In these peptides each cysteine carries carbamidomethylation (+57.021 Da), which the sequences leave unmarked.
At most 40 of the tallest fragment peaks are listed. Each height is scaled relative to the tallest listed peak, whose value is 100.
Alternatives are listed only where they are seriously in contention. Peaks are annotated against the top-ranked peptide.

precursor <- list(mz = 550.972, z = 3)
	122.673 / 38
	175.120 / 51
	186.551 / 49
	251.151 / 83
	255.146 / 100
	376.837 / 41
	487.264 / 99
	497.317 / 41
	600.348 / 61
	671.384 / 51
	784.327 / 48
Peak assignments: {"y1": 175.120, "y4": 487.264, "y5": 600.348, "y6": 671.384, "b2": 251.151, "y2-NH3": 255.146}
Peptide matches:
1. LHILGVMESAISQPR, probability 90%
PTMs: none
Molecular formula: C72H123N21O21S
Monoisotopic mass: 1649.8923 Da
Intensity explained: 67%
Protein: Polyribonucleotide nucleotidyltransferase (pnp, B4F2C3)
Organism: Proteus mirabilis
Observed mass: 1649.894 Da
Order not fixed by the main ion series: L1-H2, I3-S9, S12-P14

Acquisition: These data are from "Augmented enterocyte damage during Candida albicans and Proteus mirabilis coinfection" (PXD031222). Species listed for the study: Candida albicans and Proteus mirabilis HI4320. Conditions of this sample: strain: HI4320; medium: KBM cell culture medium; treatment: none (unconditioned medium); time: 5 h. Proteins were proteolysed with trypsin. Spectra were acquired on Q Exactive HF.